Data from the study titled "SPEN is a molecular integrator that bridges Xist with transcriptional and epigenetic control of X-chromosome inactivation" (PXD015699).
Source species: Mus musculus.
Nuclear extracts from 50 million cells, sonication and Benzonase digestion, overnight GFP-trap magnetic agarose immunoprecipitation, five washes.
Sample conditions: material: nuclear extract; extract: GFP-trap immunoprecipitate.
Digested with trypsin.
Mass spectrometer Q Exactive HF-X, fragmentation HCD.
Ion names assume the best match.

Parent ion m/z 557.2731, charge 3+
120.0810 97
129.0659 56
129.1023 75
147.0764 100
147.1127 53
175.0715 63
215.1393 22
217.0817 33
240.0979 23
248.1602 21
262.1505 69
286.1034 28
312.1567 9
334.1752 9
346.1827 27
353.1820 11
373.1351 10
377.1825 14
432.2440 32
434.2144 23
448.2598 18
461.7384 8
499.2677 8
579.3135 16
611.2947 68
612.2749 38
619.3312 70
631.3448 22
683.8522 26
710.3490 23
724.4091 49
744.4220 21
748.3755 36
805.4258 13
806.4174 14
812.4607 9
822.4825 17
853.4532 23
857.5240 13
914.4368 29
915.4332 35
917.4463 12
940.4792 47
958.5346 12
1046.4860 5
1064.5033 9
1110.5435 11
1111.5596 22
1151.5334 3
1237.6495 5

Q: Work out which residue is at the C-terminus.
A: It is lysine (K).

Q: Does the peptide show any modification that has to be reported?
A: Modifications to report: none.

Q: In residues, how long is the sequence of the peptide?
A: 14 residues.

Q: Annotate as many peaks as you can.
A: 147.1127: y1 | 248.1602: y2 | 432.2440: y4 | 579.3135: y5 | 1237.6495: y10 | 619.3312: y10^2 | 683.8522: y11^2 | 748.3755: y12^2 | 175.0715: b2 | 129.1023: y1-H2O | 286.1034: b3-H2O | 147.0764: a2 | 806.4174: int(PYRLEF) | 120.0810: F immonium

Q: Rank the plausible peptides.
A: SSEEPYRLEFPSTK (prob. 0.99)
Further peaks fit a co-eluting peptide: SSSEIYGLMK (2+), giving 448.2598: y4 | 724.4091: y6 | 853.4532: y7 | 940.4792: y8